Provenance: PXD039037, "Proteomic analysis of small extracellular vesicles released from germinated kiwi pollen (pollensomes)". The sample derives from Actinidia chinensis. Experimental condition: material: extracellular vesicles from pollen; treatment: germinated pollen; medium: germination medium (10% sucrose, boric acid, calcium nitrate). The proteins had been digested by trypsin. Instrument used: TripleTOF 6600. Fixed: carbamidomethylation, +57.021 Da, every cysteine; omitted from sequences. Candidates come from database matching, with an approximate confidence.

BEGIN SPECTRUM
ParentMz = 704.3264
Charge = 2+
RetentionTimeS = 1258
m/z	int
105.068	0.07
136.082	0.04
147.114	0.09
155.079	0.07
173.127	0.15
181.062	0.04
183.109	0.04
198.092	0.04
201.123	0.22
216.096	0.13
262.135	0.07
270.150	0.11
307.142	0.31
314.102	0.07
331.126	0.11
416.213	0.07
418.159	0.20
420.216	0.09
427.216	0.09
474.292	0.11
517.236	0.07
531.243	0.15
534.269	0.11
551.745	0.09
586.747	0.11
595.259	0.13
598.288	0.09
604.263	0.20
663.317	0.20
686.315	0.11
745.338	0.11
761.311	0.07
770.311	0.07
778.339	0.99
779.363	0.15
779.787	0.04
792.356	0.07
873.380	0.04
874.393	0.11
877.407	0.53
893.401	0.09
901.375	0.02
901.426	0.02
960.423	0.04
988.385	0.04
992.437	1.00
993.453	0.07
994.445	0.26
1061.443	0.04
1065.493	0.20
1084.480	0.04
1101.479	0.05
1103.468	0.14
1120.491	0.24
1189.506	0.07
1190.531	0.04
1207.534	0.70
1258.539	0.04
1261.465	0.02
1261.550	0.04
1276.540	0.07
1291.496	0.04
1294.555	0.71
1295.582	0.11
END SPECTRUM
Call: ISSQDVDENICK
Conf.: high
Modifications: only the fixed ones | Formula: C56H94N16O24S | Calculated monoisotopic mass: 1406.6348 Da | Backbone bonds with an ion: 10 of 11 | Neutral mass: 1406.638 Da | Residues the ladder does not order: N9-I10
Fragment assignments: 992.437 -> y8, 778.339 -> y6, 1294.555 -> y11, 1207.534 -> y10, 877.407 -> y7, 307.142 -> y2, 1120.491 -> y9, 201.123 -> b2, 418.159 -> internal SSQD, 604.263 -> y10^2, 663.317 -> y5, 173.127 -> a2, 531.243 -> b5, 1103.468 -> y9-NH3, 216.096 -> internal SQ, 595.259 -> y10-H2O^2, 270.150 -> b3-H2O, 331.126 -> internal SQD, 534.269 -> y4, 745.338 -> b7, 874.393 -> b8, 147.114 -> y1, 551.745 -> y9-H2O^2, 1276.540 -> y11-H2O, 416.213 -> b4, 517.236 -> y4-NH3, 761.311 -> y6-NH3, 1189.506 -> y10-H2O, 183.109 -> b2-H2O, 1084.480 -> b10-NH3, 1261.550 -> b11